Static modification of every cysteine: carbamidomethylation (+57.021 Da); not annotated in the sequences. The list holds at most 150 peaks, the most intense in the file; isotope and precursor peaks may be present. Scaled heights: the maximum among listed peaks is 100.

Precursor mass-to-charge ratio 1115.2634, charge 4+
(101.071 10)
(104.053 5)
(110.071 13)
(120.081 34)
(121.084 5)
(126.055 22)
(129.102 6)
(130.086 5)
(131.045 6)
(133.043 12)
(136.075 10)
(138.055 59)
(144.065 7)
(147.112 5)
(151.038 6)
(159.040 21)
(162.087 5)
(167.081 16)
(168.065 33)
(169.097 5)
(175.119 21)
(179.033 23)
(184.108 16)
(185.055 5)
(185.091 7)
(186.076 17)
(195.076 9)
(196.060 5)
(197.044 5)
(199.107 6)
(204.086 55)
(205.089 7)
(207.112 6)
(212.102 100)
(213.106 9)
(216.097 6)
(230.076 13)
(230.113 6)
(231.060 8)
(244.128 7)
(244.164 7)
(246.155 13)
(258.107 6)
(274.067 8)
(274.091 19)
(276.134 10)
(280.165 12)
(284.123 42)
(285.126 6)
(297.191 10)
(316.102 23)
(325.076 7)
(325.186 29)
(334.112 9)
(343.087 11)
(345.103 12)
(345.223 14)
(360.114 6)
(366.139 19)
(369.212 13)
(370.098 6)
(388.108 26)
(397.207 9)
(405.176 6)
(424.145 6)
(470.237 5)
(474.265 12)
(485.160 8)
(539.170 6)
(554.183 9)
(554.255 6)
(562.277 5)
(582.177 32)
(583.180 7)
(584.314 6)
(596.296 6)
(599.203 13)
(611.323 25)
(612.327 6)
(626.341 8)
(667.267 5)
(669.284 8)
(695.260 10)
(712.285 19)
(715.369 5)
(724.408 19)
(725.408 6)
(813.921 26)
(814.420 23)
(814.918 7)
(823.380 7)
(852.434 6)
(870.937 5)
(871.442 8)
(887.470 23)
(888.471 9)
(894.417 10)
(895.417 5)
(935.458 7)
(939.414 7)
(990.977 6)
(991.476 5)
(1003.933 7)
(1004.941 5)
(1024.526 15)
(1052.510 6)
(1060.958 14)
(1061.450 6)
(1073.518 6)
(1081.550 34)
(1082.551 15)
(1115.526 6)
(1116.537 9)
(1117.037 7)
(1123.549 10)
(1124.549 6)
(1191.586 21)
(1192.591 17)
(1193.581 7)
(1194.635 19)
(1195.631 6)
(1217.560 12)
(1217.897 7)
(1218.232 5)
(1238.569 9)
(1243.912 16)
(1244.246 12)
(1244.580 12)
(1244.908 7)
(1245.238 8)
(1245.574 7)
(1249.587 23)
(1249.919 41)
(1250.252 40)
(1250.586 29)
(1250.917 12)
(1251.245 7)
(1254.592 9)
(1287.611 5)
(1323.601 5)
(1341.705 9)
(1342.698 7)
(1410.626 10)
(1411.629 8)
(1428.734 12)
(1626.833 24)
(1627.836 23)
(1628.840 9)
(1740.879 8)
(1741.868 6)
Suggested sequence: (carb)-DDNPNLPPFQRPEAEAMCTSFQENPTSFLGHYLHEVAR
Assignment confidence: 90%
Modified residues: carbamylation on the N-terminus | Error: +0.3 ppm | Explained intensity: 45% | Cleavages seen: 21 of 37 | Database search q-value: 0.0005 | Source protein: Albumin (Alb, P02770) | Taxon: Rattus norvegicus | Precursor neutral mass: 4457.024 Da | Order taken from the database: P7-Q22, P25-T26
Fragment matches: y32^3+ isotope (1249.919), y32^3+ 2nd isotope (1250.252), Imm-F (120.081), y9 (1081.550), b5-NH3 (582.177), internal PNL (325.186), y32^3+ 3rd isotope (1250.586), b3 (388.108), y14^2+ (813.921), y5 (611.323), y14 (1626.833), y14^2+ isotope (814.420), y32^3+ (1249.587), y7 (887.470), y14 isotope (1627.836), y1 (175.119), b1 (159.040), b6 (712.285), y6 (724.408), y10 (1194.635), y8 (1024.526), y9 isotope (1082.551), y3 (345.223), b5 (599.203), Imm-H (110.071), y2 (246.155), y4 (474.265), Imm-C(cam) (133.043), y12 (1428.734), Imm-Y (136.075), b6-NH3 (695.260), Imm-Q (101.071), y7 isotope (888.471), y11 (1341.705), y14 2nd isotope (1628.840), y21-NH3^2+ (1238.569), internal PPFQR (626.341), b2 (274.067), y15 (1740.879), b4 (485.160), y15^2+ isotope (871.442), y14^2+ 2nd isotope (814.918), y16^2+ (935.458), y11 isotope (1342.698), b5-NH3 isotope (583.180), a1 (131.045), y5 isotope (612.327), a3 (360.114), b3-H2O (370.098), internal FQE (405.176), y15 isotope (1741.868), y10 isotope (1195.631), y6 isotope (725.408), y17-NH3^2+ (990.977), Imm-M (104.053), y17-NH3^2+ isotope (991.476), y15^2+ (870.937), Imm-F isotope (121.084), internal PPFQ (470.237)

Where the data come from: Organism of origin: Rattus norvegicus. Sample conditions: method: nanoLC-MS/MS, data-dependent acquisition, label-free. Enzymatic digestion was performed using trypsin.